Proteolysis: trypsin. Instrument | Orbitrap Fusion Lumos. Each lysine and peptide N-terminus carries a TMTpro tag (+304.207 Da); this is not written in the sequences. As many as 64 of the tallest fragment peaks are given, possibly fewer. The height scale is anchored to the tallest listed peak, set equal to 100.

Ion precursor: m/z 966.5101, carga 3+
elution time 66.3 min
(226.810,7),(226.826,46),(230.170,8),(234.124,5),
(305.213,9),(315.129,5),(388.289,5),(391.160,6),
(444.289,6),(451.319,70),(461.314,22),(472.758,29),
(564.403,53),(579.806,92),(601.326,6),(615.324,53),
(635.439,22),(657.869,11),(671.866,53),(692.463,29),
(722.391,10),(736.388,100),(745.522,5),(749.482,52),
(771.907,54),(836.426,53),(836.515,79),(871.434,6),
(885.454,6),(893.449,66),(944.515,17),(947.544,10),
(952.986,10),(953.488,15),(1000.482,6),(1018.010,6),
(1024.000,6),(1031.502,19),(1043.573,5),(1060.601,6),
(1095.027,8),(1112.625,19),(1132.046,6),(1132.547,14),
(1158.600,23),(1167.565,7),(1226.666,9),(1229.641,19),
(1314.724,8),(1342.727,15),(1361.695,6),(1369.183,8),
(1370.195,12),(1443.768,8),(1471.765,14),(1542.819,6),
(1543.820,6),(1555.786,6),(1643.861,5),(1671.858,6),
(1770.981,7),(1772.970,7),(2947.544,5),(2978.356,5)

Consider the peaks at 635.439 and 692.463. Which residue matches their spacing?
Gap 57.024: glycine (G), residue mass 57.021.

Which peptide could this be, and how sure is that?
RPPSSDVDAIEAENFESGGALK
Chance of being right: 0.99

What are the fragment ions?
ion	m/z
whole tag	305.213
internal AEN	315.129
internal ENF	391.160
y1	451.319
b1	461.314
b6++	472.758
y2	564.403
b8++	579.806
b9++	615.324
y3	635.439
b10++	671.866
y4	692.463
b11++	736.388
y5	749.482
b12++	771.907
b13++	836.426
y6	836.515
b14++	893.449
b6	944.515
y7-H2O	947.544
b16++	1031.502
b7	1043.573
y8	1112.625
b19++	1132.046
b19++ isotope	1132.547
b8	1158.600
b20++	1167.565
y9	1226.666
b9	1229.641
a10	1314.724
b10	1342.727
a11	1443.768
b11	1471.765
y12	1555.786
a13	1643.861
b13	1671.858

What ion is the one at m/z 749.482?
m/z 749.482 = y5; the last 5 residues (GGALK), charge 1+.

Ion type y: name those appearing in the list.
y1, y2, y3, y4, y5, y6, y8, y9 and y12.

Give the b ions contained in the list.
b1, b6, b7, b8, b9, b10, b11, b12, b13, b14, b16, b19 and b20.